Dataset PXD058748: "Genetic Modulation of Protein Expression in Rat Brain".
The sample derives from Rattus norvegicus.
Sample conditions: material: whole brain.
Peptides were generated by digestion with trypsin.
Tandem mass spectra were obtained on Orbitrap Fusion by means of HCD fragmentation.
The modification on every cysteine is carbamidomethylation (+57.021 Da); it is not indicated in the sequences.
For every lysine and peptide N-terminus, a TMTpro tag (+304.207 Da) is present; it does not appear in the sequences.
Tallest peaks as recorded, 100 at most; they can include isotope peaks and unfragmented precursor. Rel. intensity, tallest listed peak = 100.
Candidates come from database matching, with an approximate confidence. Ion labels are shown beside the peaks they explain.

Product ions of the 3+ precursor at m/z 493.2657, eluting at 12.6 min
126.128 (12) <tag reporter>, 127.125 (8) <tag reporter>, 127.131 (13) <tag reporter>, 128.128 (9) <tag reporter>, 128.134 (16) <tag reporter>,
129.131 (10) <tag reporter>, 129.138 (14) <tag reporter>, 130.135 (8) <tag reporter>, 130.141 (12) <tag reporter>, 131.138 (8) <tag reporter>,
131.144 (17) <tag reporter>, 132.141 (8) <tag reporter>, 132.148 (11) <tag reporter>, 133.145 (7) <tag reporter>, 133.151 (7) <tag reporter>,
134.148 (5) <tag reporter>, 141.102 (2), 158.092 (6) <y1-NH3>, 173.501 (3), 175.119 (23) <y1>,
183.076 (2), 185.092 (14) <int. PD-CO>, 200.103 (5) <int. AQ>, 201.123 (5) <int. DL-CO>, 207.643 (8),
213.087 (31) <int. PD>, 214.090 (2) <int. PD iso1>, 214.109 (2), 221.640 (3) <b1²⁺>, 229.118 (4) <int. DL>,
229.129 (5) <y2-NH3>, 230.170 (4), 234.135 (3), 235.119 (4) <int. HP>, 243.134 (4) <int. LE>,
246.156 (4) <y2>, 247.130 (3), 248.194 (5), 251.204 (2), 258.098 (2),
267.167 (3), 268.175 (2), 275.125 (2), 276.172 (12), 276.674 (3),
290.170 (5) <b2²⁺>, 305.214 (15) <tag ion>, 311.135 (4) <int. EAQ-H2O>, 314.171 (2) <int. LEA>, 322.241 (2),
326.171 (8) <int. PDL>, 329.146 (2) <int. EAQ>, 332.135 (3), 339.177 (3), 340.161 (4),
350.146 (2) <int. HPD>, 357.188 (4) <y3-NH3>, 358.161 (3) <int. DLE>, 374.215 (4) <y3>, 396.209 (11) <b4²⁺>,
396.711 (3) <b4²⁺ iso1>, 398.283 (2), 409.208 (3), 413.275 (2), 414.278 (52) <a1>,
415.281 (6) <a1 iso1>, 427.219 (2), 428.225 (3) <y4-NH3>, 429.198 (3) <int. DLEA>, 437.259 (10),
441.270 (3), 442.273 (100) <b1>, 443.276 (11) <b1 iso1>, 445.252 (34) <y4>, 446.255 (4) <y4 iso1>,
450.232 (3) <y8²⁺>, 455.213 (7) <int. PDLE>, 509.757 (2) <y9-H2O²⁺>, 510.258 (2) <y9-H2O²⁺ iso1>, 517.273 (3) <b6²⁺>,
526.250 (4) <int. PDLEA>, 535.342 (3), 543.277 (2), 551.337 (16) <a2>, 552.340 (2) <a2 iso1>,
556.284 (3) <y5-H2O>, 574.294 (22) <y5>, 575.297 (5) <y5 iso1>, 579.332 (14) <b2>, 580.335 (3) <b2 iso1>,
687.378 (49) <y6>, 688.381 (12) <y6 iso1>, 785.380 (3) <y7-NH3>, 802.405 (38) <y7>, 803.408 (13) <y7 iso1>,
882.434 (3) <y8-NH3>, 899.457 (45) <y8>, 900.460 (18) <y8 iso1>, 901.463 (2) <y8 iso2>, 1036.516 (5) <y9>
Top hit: HHPDLEAQAR [0.99]
Mods: only the fixed ones
Molecular formula: C57[13C]7H101N19[15N]2O19
Calculated monoisotopic mass: 1476.7758 Da
Share of listed intensity explained: 90%
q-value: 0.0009
Source protein: Neurosecretory protein VGF (Vgf, P20156)
Taxon: Rattus norvegicus